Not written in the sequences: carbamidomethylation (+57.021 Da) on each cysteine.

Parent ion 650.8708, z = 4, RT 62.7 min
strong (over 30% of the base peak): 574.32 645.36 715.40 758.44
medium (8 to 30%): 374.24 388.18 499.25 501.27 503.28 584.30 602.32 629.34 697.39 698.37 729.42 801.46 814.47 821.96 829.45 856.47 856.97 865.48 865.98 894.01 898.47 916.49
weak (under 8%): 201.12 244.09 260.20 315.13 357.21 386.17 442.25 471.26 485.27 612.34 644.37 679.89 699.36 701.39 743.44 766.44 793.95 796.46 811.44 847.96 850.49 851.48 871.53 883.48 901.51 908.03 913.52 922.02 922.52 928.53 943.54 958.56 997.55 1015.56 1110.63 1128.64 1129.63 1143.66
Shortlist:
1. SGKDLTIVSLSRTVGQSLIAAENLK, 0.99
Modified residues: none; Elemental formula: C112H198N32O38; Calculated mass: 2599.4545 Da; Explained intensity: 80%; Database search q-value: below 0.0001
Assigned peaks: y2 = 260.20 | y3 = 374.24 | y4 = 503.28 | y5 = 574.32 | y6 = 645.36 | y7 = 758.44 | y8 = 871.53 | y9 = 958.56 | y15²⁺ = 793.95 | y16²⁺ = 850.49 | y17²⁺ = 894.01 | y18²⁺ = 943.54 | b4 = 388.18 | b5 = 501.27 | b6 = 602.32 | b7 = 715.40 | b8 = 814.47 | b9 = 901.51 | b13²⁺ = 679.89 | b14²⁺ = 729.42 | b16²⁺ = 821.96 | b17²⁺ = 865.48 | b18²⁺ = 922.02 | y3-NH3 = 357.21 | y4-H2O = 485.27 | b6-H2O = 584.30 | b7-H2O = 697.39 | b7-NH3 = 698.37 | b8-H2O = 796.46 | b9-H2O = 883.48 | b9-H2O²⁺ = 442.25 | b10-NH3 = 997.55 | b17-H2O²⁺ = 856.47 | int. SL = 201.12 | int. EN = 244.09 | int. AEN = 315.13 | int. AAEN = 386.17 | b17-H2O²⁺ isotope = 856.97 | b17²⁺ isotope = 865.98 | b18²⁺ isotope = 922.52

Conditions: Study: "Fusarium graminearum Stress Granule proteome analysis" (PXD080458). The sample was taken from Fusarium graminearum. Sample details: extract: stress granule-enriched fraction. The sample was digested using trypsin. Data acquired on Q Exactive.